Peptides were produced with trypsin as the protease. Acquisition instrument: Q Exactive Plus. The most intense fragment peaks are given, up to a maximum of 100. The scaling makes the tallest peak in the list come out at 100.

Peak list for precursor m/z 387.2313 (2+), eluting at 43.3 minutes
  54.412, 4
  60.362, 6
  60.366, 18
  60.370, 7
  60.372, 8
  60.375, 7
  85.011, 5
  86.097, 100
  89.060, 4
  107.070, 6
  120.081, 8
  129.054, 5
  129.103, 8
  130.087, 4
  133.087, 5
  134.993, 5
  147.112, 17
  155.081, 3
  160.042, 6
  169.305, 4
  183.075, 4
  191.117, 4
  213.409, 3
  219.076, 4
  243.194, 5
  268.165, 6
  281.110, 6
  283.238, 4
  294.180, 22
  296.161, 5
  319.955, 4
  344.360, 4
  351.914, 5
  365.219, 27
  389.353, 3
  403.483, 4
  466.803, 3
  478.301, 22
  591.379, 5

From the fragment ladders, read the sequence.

The neutral mass of the precursor (m/z 387.2313, 2+) is 772.448 Da.

y series read C-terminus first; origin at water plus a proton (19.018):
y1 147.112: +128.094 = K
y2 294.180: +147.068 = F
y3 365.219: +71.039 = A
y4 478.301: +113.082 = L/I
y5 591.379: +113.078 = L/I
Remainder from the last y ion to MH+: 182.08 = residues left unassigned

Series: b; read from: N-terminus; start: a proton (1.007):
b(n) 183.075: +182.068 = residues left unassigned
b(n) 296.161: +113.086 = L/I

The steps fix <182.068>LLAFK, where a mass stands for residues that they leave open. L is written for L/I.

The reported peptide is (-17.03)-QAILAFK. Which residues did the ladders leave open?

Gap 182.068 -> (-17.03)-QA (182.069)
The peptide's calculated mass is 772.448 Da.

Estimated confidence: very high
Marked peaks:
  86.10 immonium L/I
  365.22 y3
  478.30 y4
  294.18 y2
  147.11 y1
  120.08 immonium F
  129.10 y1-H2O
  268.17 a3
  296.16 b3
  591.38 y5
  130.09 y1-NH3
  183.08 b2
  155.08 a2